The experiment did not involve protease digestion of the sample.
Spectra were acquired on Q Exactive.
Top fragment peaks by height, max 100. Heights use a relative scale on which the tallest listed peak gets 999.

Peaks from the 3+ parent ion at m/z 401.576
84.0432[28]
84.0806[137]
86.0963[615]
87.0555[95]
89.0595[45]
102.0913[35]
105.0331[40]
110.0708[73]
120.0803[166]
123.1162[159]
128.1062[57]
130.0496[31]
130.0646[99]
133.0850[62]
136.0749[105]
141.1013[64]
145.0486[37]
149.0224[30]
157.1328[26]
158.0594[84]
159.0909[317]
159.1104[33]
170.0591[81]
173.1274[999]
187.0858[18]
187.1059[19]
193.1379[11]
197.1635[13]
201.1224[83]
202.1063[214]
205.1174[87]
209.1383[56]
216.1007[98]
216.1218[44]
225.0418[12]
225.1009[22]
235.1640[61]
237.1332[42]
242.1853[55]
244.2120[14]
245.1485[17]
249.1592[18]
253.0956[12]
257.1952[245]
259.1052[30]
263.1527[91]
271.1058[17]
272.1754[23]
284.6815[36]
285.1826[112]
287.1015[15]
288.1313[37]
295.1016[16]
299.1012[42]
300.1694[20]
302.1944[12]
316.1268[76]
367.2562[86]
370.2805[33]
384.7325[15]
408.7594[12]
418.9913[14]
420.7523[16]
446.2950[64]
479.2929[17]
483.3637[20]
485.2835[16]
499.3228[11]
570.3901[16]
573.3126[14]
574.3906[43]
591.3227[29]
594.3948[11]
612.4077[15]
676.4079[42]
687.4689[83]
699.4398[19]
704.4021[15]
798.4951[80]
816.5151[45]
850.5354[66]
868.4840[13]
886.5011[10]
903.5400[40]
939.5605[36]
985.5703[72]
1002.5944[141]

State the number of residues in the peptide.
Length: 10 residues.

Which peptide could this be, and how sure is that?
1. SLWELKKLSV (prob. 0.99)

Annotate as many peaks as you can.
205.1174 [y2 +SV], 446.2950 [y4 +KL], 574.3906 [y5 +K], 687.4689 [y6 +L], 816.5151 [y7 +E], 408.7594 [y7++], 1002.5944 [y8 +W], 201.1224 [b2 +SL], 187.1059 [y2-H2O], 985.5703 [y8-NH3], 868.4840 [b7-NH3], 173.1274 [a2], 242.1853 [int(LK)], 257.1952 [int(KK)], 272.1754 [int(LW-CO)], 288.1313 [int(WE-CO)], 300.1694 [int(LW)], 316.1268 [int(WE)], 370.2805 [int(LKK)], 483.3637 [int(LKKL)], 499.3228 [int(ELKK)], 84.0432 [imm. E-H2O], 84.0806 [imm. K-NH3], 86.0963 [imm. L/I], 159.0909 [imm. W]

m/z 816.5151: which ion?
You are looking at y7 at m/z 816.5151, which corresponds to the last 7 residues (ELKKLSV), charge 1+.